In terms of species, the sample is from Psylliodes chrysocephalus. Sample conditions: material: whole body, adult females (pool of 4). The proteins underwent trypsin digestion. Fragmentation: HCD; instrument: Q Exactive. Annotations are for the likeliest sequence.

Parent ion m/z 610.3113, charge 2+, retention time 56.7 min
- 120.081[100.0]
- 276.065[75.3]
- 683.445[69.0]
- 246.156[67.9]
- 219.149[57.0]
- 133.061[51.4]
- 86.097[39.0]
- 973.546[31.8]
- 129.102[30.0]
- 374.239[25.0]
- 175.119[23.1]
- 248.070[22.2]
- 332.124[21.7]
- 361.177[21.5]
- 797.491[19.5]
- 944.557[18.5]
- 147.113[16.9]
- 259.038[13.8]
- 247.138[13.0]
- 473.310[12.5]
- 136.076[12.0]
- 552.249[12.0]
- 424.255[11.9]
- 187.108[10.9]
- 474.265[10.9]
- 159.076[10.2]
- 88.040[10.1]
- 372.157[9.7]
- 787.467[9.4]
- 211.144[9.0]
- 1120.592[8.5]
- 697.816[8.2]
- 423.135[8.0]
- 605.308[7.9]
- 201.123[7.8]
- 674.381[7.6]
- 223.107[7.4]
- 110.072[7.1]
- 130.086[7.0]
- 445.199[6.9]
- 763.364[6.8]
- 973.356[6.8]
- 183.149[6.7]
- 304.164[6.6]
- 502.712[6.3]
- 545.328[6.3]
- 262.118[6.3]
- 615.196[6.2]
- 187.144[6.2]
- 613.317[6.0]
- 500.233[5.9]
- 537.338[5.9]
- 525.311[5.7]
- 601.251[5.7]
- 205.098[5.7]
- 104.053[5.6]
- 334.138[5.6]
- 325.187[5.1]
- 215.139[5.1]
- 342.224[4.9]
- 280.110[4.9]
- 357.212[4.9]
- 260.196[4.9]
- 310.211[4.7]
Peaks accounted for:
y1 +K 147.113
y2 +L 260.196
y3 +N 374.239
y4 +V 473.310
y6 +PL 683.445
y6++ 342.224
y7 +N 797.491
y8 +F 944.557
b2 +DC[+57.0215] 276.065
b3 +F 423.135
y1-H2O 129.102
y1-NH3 130.086
y3-NH3 357.212
a1 88.040
a2 248.070
int(PL-CO) 183.149
int(PL) 211.144
int(FN) 262.118
int(PLV) 310.211
int(NPL) 325.187
int(NPLV) 424.255
int(PLVNL) 537.338
immonium L/I 86.097
immonium F 120.081
Peptide call: DC[+57.0215]FNPLVNLK
Probability correct: 99%
Runners-up: none in contention
PTMs: carbamidomethylation on C2
Molecular formula: C54H86N14O16S
Intensity explained: 49%
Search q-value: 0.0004
Neutral mass: 1218.608 Da
Stretches of unproven order: D1-C2, P5-L6